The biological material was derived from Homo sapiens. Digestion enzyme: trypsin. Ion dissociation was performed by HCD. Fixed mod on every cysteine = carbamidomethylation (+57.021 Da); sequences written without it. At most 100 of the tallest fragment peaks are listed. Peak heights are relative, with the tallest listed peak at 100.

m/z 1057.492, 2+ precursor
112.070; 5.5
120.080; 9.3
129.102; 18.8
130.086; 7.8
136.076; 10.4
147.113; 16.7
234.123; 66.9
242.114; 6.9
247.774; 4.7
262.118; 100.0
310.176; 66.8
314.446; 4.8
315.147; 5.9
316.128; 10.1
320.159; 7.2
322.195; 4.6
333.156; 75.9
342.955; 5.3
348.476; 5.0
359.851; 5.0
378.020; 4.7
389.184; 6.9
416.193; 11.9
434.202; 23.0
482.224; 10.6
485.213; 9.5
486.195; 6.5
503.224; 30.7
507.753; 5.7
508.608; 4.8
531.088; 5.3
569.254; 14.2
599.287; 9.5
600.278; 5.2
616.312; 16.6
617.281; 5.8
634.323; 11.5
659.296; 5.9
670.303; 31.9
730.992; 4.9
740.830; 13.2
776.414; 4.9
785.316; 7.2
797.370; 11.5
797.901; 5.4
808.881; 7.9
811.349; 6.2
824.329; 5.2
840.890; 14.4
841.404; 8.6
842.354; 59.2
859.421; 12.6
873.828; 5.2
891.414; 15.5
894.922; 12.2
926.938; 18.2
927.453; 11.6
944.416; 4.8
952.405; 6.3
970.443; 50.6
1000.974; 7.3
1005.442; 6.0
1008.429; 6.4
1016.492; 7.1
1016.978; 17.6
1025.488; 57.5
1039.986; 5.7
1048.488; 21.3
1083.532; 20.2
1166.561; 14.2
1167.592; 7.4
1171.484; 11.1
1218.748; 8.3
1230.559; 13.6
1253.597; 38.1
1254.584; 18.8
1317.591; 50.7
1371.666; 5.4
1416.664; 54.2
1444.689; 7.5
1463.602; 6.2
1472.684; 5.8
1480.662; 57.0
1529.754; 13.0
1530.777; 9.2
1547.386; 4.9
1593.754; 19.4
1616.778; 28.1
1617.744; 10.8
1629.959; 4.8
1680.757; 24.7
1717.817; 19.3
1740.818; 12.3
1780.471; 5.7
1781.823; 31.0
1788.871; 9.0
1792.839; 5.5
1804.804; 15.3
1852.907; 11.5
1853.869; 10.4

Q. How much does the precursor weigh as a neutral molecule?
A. 2112.969 Da, the result of (m/z minus 1.00728) times 2.

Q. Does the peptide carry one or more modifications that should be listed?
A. Yes, this peptide carries oxidation on M9.

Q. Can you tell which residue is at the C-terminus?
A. That is lysine (K).

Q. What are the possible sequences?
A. NFATSLYSM(+15.99)IKGDTSGDYK
Est. probability: 0.99

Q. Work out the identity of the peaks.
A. b2 = 262.118, b3 = 333.156, a2 = 234.123, y2 = 310.176, y8 = 842.354, p-CH4SO++ = 1025.488, y13 = 1480.662, y13-CH4SO = 1416.664, y12 = 1317.591, y9 = 970.443, y12-CH4SO = 1253.597, y6 = 670.303, y16 = 1781.823, b5-H2O = 503.224, y15-CH4SO = 1616.778, y15 = 1680.757, b4 = 434.202, p-H2O++ = 1048.488, y10 = 1083.532, y14 = 1593.754, y16-CH4SO = 1717.817, y1-H2O = 129.102, y17++ = 926.938, y1 = 147.113, b6-H2O = 616.312, y16++ = 891.414, b17 = 1804.804, y15++ = 840.890, y11-CH4SO = 1166.561, y5 = 569.254, y11 = 1230.559, y13++ = 740.830, y14-CH4SO = 1529.754, y16-CH4SO++ = 859.421, b4-H2O = 416.193, b6 = 634.323, b7 = 797.370, y4 = 482.224, immonium Y = 136.076, b3-NH3 = 316.128, immonium F = 120.080, y17-CH4SO = 1788.871, y1-NH3 = 130.086, b13 = 1444.689, y7 = 785.316, int(FAT) = 320.159, b3-H2O = 315.147, y12++ = 659.296, b6-NH3 = 617.281, y8-H2O = 824.329

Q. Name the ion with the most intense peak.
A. The ion b2 gives the peak at m/z 262.118; it corresponds to the first 2 residues (NF), charge 1+.

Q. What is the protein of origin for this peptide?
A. Annexin A5 (ANXA5, P08758), residues 291 to 309.

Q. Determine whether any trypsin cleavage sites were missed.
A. The count is 1, after K11.